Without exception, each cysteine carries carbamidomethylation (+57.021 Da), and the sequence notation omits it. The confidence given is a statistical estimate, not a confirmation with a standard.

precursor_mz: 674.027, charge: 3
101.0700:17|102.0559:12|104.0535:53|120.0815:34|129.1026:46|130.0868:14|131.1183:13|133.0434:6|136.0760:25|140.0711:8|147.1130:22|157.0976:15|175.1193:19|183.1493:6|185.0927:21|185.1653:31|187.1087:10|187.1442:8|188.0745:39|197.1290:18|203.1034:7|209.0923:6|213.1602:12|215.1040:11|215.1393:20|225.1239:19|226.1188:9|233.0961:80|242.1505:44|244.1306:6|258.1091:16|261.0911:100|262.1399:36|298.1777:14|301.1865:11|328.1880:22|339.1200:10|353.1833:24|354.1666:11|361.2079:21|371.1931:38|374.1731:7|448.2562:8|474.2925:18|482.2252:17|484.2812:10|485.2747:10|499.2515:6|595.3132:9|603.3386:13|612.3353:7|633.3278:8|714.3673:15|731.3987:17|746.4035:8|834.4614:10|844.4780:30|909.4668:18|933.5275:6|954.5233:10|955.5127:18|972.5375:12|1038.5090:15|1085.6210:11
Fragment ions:
m/z 185.17: a2
m/z 136.08: immonium Y
m/z 328.19: b3
m/z 175.12: y1
m/z 909.47: y7
m/z 1038.51: y8
m/z 213.16: b2
m/z 102.06: immonium E
m/z 633.33: y5
m/z 746.40: y6
First choice: VIDVIAENKEYLTELDR - fairly confident
PTMs: none | Bond coverage: 7 of 16 | Protein match: Dihydroxyacetone kinase subunit L (dhaL, A0A0B7H270) | Location: 10-26 | Precursor neutral mass: 2019.059 Da
Further peaks fit a co-eluting peptide: MEIQLQELVDK (2+), giving y1 147.11, b2 261.09, y2 262.14, y3 361.21, b3 374.17, y4 474.29, y5 603.34, y6 731.40, y7 844.48, y8 972.54, y9 1085.62

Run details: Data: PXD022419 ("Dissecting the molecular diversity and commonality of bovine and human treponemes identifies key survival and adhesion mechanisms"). The sample: material: cell pellet. The protease here was trypsin. The experiment used Q Exactive as its mass spectrometer.